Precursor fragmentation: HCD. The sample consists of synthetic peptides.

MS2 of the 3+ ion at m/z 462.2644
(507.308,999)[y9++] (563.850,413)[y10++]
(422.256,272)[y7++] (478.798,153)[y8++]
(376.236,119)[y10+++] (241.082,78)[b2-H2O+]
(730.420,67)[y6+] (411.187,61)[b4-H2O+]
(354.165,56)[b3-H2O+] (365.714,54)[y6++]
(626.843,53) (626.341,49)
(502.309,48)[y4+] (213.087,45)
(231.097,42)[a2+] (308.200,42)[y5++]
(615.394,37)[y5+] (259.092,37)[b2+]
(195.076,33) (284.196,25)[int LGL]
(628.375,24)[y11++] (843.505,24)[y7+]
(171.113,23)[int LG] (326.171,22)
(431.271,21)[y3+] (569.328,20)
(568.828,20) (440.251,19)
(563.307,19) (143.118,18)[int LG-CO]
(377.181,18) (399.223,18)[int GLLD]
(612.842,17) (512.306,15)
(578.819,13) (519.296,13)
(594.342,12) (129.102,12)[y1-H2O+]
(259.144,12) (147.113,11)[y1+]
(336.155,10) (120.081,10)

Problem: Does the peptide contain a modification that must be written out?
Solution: No, none.

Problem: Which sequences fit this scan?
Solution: EELGLLDLAQRK (prob. 99%)